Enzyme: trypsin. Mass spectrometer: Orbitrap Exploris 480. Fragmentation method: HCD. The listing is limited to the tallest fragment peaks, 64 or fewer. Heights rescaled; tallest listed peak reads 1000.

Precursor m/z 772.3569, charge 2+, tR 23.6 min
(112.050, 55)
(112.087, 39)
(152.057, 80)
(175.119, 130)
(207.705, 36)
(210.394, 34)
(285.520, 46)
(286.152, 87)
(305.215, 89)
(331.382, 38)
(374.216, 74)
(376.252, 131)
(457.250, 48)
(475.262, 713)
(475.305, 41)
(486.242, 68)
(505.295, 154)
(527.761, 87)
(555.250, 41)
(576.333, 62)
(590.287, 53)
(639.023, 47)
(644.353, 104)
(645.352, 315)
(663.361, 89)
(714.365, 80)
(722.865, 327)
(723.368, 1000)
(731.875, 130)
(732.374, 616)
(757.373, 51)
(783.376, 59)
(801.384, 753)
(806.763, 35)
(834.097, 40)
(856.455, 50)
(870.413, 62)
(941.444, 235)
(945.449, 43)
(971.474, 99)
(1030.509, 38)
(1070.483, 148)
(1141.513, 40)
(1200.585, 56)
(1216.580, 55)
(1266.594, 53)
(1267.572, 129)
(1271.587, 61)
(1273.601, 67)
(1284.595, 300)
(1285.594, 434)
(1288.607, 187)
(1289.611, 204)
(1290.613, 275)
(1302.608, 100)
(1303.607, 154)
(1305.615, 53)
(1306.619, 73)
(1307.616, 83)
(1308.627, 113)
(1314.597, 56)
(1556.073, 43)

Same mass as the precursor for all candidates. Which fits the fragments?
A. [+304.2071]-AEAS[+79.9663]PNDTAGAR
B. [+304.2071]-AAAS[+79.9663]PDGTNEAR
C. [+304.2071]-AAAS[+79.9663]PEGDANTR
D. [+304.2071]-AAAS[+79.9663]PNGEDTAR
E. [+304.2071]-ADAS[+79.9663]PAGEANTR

The answer is [+304.2071]-AEAS[+79.9663]PNDTAGAR, option A.

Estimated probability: 99%
Explained peaks: 112.087 imm. R-NH3, 175.119 y(1), 286.152 y(3)-NH3, 305.215 whole tag, 374.216 y(4), 376.252 b(1), 457.250 y(5)-H2O, 475.262 y(5), 505.295 b(2), 576.333 b(3), 590.287 y(6), 645.352 b(4)-H3PO4, 723.368 precursor-H3PO4(2+), 783.376 y(8)-H2O, 801.384 y(8), 856.455 b(6)-H3PO4, 870.413 y(9)-H3PO4, 941.444 y(10)-H3PO4, 971.474 b(7)-H3PO4, 1070.483 y(11)-H3PO4, 1200.585 b(10)-H3PO4